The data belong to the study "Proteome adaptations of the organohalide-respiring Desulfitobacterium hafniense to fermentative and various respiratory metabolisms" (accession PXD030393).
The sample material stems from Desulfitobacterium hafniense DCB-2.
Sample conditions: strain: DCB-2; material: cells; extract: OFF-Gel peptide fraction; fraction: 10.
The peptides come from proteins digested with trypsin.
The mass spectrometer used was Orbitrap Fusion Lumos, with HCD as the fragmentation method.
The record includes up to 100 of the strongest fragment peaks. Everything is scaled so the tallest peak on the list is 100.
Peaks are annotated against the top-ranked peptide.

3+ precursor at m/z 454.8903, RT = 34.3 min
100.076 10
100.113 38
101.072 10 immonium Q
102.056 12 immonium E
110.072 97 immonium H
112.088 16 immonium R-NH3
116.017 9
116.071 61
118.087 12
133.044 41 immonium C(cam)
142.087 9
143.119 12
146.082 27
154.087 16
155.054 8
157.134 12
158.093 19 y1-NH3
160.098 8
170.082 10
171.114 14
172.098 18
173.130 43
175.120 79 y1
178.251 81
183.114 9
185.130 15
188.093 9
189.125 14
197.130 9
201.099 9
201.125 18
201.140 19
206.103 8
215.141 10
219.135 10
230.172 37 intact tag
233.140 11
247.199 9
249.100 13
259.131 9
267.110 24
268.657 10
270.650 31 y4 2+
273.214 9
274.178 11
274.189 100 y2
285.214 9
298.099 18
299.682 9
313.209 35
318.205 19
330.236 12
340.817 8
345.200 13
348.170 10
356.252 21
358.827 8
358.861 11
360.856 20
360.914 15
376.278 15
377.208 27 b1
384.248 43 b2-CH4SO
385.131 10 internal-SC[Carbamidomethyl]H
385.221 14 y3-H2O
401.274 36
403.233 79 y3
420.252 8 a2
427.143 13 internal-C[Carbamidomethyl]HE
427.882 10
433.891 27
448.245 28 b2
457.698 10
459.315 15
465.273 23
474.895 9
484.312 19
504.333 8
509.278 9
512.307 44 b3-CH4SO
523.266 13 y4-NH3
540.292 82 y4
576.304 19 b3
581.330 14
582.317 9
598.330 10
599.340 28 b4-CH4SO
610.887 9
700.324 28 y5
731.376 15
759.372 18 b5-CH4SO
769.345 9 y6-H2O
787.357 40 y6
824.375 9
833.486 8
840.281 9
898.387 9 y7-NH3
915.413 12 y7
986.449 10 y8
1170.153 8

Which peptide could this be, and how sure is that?
[TMT6plex]-M[Oxidation]AQSC[Carbamidomethyl]HEVR [99%]

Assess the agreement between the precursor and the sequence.
Referenced to the computed m/z of 454.8867, the error is +7.9 ppm.

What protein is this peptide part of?
Adenosylhomocysteinase (ahcY, B8G010), residues 319 to 327.

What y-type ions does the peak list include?
y1, y2, y3, y4, y5, y6, y7 and y8.